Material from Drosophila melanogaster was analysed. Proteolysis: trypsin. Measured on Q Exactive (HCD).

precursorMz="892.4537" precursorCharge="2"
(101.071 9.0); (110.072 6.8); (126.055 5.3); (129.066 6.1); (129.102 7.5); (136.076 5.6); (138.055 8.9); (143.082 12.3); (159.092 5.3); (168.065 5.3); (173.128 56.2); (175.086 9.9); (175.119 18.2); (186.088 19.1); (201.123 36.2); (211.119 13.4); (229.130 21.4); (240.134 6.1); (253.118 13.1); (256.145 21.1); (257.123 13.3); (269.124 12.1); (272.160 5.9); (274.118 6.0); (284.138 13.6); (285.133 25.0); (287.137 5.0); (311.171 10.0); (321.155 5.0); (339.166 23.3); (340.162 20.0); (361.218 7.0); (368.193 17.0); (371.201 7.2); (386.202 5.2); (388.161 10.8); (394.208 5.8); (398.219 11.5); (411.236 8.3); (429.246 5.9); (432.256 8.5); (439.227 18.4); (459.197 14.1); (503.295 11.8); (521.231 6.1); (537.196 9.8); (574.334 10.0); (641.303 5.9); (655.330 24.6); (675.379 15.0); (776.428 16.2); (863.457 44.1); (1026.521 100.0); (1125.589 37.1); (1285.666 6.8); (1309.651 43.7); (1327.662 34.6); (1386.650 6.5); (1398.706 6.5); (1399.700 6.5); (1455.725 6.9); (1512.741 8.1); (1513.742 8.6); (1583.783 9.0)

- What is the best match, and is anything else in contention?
  TVAGGAW[Oxidation]VYSTTAAASVR, probability 90%

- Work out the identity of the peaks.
  101.071 internal-AG-CO | 129.066 internal-AG | 136.076 imm Y | 143.082 internal-AA | 159.092 imm W | 173.128 a2 | 175.119 y1 | 186.088 internal-AGG | 201.123 b2 | 257.123 internal-AGGA | 272.160 b3 | 274.118 internal-AW[Oxidation] | 311.171 b4-H2O | 361.218 y3 | 368.193 b5-H2O | 386.202 b5 | 388.161 internal-GGAW[Oxidation] | 432.256 y4 | 439.227 b6-H2O | 503.295 y5 | 574.334 y6 | 641.303 b7-H2O | 655.330 y12-H2O^2 | 675.379 y7 | 776.428 y8 | 863.457 y9 | 1026.521 y10 | 1125.589 y11 | 1309.651 y12-H2O | 1327.662 y12 | 1398.706 y13 | 1399.700 y13 iso1 | 1455.725 y14 | 1512.741 y15 | 1513.742 y15 iso1 | 1583.783 y16

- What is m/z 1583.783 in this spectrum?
  mz=1583.783; ion=y16; description=the last 16 residues (AGGAWVYSTTAAASVR), charge 1+

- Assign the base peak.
  What appears at m/z 1026.521 is y10, namely the last 10 residues (YSTTAAASVR), charge 1+.

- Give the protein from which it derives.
  Large ribosomal subunit protein eL43 (RpL37A, Q9VMU4), residues 63 to 80.

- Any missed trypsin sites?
  Zero.